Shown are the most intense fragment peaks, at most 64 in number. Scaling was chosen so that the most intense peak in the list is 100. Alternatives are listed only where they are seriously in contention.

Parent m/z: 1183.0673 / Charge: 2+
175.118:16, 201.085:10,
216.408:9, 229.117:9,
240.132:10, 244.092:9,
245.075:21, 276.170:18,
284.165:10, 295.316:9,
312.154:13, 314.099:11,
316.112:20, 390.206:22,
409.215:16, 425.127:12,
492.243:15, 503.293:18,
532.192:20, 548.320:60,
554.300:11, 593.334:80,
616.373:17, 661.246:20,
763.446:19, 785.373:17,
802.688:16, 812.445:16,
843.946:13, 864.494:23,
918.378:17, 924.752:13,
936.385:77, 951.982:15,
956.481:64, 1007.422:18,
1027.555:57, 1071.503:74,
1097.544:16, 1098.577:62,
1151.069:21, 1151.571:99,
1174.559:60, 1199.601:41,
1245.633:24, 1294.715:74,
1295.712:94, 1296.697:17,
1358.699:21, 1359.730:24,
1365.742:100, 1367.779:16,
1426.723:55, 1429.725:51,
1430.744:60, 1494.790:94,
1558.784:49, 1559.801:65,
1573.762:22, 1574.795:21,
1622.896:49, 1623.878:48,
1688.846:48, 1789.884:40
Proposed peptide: AEDESFKEALM[Oxidation]AYTFLLTNR, secure, 99%
Chemical formula: C105H161N25O35S
Error: -4.5 ppm
Matched intensity: 51%
Cleavages seen: 16 of 19
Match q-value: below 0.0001
From protein: Transmembrane protein 143 (MEDL_32206, A0A8S3SL11)
Position in protein: 366-385
Measured neutral mass: 2364.120 Da
Peaks accounted for: y1 (175.12) | b2 (201.09) | b3 (316.11) | y3 (390.21) | int ESFK (492.24) | y4 (503.29) | b5 (532.19) | y5 (616.37) | b6-H2O (661.25) | y6 (763.45) | y14++ (843.95) | y7 (864.49) | b8-H2O (918.38) | b8 (936.39) | y16-H2O++ (951.98) | b9 (1007.42) | y8 (1027.56) | y9 (1098.58) | parent-CH4SO++ (1151.07) | parent-NH3++ (1174.56) | y10 (1245.63) | y11-CH4SO (1294.72) | y11-CH4SO 13C (1295.71) | y11 (1358.70) | y12-CH4SO (1365.74) | y12 (1429.73) | y13-CH4SO (1494.79) | y13 (1558.78) | y13 13C (1559.80)

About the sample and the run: organism=Mytilus edulis. Experimental condition: material: digestive gland mitochondria; extract: phosphoprotein enrichment; treatment: hypoxia-reoxygenation (10 min anoxia, 15 min reoxygenation). Proteins were subjected to digestion with trypsin. Acquisition instrument: Q Exactive.